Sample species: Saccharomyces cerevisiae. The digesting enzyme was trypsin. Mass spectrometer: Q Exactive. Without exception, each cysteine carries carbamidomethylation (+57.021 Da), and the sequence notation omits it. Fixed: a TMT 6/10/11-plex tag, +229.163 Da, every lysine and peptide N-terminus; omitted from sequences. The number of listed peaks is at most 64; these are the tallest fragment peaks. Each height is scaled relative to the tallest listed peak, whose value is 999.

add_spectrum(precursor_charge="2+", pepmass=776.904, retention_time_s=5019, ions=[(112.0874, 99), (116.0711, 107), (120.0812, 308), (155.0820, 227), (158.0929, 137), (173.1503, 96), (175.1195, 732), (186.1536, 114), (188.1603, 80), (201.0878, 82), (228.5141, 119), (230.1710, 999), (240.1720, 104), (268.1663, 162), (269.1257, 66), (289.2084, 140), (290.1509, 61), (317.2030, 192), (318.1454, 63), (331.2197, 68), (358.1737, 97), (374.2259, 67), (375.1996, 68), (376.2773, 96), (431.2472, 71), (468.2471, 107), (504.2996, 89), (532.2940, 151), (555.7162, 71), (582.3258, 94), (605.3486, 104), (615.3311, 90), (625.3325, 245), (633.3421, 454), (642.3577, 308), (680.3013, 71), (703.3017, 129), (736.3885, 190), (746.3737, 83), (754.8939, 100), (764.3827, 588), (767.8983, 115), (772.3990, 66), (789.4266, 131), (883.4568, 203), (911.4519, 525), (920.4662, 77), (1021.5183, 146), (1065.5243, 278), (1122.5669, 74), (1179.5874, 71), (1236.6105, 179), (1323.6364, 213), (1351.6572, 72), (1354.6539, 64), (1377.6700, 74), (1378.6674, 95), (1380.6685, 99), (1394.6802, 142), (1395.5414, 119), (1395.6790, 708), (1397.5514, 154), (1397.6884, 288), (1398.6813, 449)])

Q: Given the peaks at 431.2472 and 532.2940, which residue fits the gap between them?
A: The gap equals 101.0468 and corresponds to threonine (T), which has a residue mass of 101.0477.

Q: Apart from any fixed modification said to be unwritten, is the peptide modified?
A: No modification to report.

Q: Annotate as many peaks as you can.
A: 175.1195 (y1 +R), 375.1996 (y3 +AE), 642.3577 (y6 +PGI), 789.4266 (y7 +F), 920.4662 (y8 +M), 1021.5183 (y9 +T), 1122.5669 (y10 +T), 1179.5874 (y11 +G), 1236.6105 (y12 +G), 317.2030 (b1 +S), 374.2259 (b2 +G), 431.2472 (b3 +G), 532.2940 (b4 +T), 633.3421 (b5 +T), 764.3827 (b6 +M), 911.4519 (b7 +F), 1065.5243 (b9 +PG), 158.0929 (y1-NH3), 358.1737 (y3-NH3), 625.3325 (y6-NH3), 772.3990 (y7-NH3), 615.3311 (b5-H2O), 746.3737 (b6-H2O), 289.2084 (a1), 504.2996 (a4), 605.3486 (a5), 736.3885 (a6), 883.4568 (a7), 767.8983 (precursor-H2O++), 155.0820 (PG internal), 201.0878 (AE internal), 268.1663 (PGI internal), 468.2471 (PGIAE internal), 112.0874 (immonium R-NH3), 120.0812 (immonium F), 230.1710 (cleaved tag)

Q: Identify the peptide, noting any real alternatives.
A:
* SGGTTMFPGIAER [0.99]